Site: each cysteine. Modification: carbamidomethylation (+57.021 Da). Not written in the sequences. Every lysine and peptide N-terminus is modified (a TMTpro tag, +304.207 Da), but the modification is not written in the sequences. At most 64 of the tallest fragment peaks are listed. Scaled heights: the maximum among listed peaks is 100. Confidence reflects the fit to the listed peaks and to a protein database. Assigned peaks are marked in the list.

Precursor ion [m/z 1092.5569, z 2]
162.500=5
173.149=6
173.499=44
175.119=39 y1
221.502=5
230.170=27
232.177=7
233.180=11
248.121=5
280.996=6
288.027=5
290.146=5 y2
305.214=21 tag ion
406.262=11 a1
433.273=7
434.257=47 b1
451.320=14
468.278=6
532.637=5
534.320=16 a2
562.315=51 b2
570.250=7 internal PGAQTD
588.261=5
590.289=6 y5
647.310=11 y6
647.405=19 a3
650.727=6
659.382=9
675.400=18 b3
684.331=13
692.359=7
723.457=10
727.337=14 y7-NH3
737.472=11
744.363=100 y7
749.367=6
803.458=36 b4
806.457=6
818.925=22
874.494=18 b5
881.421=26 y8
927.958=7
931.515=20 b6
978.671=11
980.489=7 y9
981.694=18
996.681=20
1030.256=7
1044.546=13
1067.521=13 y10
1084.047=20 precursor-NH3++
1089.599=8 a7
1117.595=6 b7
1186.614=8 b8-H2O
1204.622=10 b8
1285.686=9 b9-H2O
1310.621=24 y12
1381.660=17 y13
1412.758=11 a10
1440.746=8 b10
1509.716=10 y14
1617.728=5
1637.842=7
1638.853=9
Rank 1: EQLQAGWSVHPGAQTDR
How sure: high, 99%
Alternatives: none in contention
Molecular formula: C88[13C]7H147N27[15N]2O30 | Precursor error: -2.4 ppm | Bonds covered: 14 of 16 | Species: Rattus norvegicus | Observed mass: 2183.099 Da | Residues the ladder does not order: A13-T15

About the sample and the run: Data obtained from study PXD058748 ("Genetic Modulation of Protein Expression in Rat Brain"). Sample organism: Rattus norvegicus. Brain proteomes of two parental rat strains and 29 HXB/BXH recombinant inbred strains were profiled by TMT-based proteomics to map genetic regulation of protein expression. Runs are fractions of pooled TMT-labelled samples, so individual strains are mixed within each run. Conditions of this sample: material: whole brain. Cleavage enzyme: trypsin. Tandem mass spectra were obtained on Orbitrap Fusion by means of HCD fragmentation.